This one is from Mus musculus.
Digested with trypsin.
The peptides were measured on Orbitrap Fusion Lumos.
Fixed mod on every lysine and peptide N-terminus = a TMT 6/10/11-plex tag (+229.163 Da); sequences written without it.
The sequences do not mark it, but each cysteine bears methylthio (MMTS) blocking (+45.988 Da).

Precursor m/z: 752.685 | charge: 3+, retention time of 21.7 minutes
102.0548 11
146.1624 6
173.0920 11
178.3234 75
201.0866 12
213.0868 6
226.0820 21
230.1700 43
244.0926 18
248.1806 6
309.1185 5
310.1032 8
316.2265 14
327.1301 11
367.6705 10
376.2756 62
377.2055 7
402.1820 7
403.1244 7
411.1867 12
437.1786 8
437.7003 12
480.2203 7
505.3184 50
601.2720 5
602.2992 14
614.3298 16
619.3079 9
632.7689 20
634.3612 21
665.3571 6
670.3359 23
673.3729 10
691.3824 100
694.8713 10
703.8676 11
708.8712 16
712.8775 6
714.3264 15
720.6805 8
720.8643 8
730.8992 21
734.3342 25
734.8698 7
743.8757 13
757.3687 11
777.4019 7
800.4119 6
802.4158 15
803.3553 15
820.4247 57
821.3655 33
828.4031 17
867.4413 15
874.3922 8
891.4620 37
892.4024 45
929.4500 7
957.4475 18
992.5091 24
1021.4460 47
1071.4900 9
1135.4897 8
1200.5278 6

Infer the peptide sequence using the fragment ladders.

Given a precursor m/z of 752.685 and a charge of 3+, the neutral mass equals 2255.033 Da.

The y-ion series, read from the C-terminus, with a start of 19.018 (water plus a proton):
y1 376.2756: +357.2578 = K(+229.16)
y2 505.3184: +129.0428 = E
y3 634.3612: +129.0428 = E
y4 691.3824: +57.0212 = G
y5 820.4247: +129.0423 = E
y6 891.4620: +71.0373 = A
y7 992.5091: +101.0471 = T
MH+ minus the last y ion: 1263.53 = a stretch of undetermined residues

In the b series, reading runs from the N-terminus and begins at a proton (1.007):
b1 377.2055: +376.1982 = M(+15.99) with the terminal +229.16
b3 619.3079: +242.1024 = a gap that fits N + Q (order open)
b4 734.3342: +115.0263 = D
b5 821.3655: +87.0313 = S
b6 892.4024: +71.0369 = A
b7 1021.4460: +129.0436 = E
b8 1135.4897: +114.0437 = N

Joining the ladders at b 1135.4897 and y 992.5091: 129.05 = E

Partial sequence: M[+15.9949]<gap 242.1024>DSAENETAEGEEK.

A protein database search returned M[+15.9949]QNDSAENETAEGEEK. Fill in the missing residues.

Gap 242.1024 -> QN (242.102)
Peptide mass: 2255.027 Da (calculated).

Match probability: 0.99
Interpreted peaks: 691.3824 [y4], 376.2756 [y1], 820.4247 [y5], 505.3184 [y2], 1021.4460 [b7], 892.4024 [b6], 230.1700 [cleaved tag], 891.4620 [y6], 821.3655 [b5], 734.3342 [b4], 992.5091 [y7], 670.3359 [b4-CH4SO], 634.3612 [y3], 226.0820 [int. EN-H2O], 244.0926 [int. EN], 957.4475 [b7-CH4SO], 828.4031 [b6-CH4SO], 802.4158 [y5-H2O], 803.3553 [b5-H2O], 201.0866 [int. AE], 173.0920 [int. TA], 102.0548 [imm. E], 757.3687 [b5-CH4SO], 673.3729 [y4-H2O], 1071.4900 [b8-CH4SO], 619.3079 [b3], 874.3922 [b6-H2O], 1135.4897 [b8], 377.2055 [b1], 1200.5278 [b9-CH4SO]